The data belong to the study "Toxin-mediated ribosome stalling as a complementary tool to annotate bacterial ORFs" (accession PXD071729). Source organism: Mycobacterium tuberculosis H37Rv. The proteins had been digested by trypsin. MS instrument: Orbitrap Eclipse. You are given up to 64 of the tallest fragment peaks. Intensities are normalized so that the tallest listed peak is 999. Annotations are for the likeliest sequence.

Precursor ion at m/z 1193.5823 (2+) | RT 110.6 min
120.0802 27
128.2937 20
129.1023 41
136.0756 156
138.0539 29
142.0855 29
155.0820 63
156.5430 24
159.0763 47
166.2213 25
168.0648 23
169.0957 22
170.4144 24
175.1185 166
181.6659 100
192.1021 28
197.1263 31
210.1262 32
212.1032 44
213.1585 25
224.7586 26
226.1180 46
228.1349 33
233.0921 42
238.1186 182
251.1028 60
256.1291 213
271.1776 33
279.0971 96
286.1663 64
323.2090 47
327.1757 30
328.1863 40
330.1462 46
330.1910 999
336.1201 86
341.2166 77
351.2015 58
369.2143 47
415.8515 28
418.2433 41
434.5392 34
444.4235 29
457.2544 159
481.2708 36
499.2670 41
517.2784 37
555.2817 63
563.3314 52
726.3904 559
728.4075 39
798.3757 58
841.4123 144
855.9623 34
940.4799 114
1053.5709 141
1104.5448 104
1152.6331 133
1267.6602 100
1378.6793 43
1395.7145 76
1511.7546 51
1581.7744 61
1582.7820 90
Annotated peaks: 175.12 y1, 563.33 y5, 726.39 y6, 841.41 y7, 940.48 y8, 1053.57 y9, 1152.63 y10, 1267.66 y11, 1395.71 y12, 1581.77 y14, 279.10 b2, 336.12 b3, 271.18 y2-17, 418.24 y3-17, 1378.68 y12-17, 251.10 a2, 238.12 int(GTP-18), 256.13 int(GTP), 328.19 int(DVL), 369.21 int(PGTI), 120.08 imm(F), 136.08 imm(Y), 1582.78 y14 isotope
Leading candidate: YDGTPGTIADQDVLVDYGAFLR
Match probability: 99%
Alternatives: none
PTMs: none
Chemical formula: C107H160N26O36
Error: +0.5 ppm
Matched intensity: 49%
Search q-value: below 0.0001
Protein: Probable phosphomannomutase PmmA (PMM) (Phosphomannose mutase) (pmmA, O86374)
Residues: 144-165
Protein's organism: Mycobacterium tuberculosis
Measured neutral mass: 2385.150 Da
Order taken from the database: Y1-D2, T4-I8, A9-D10, G18-L21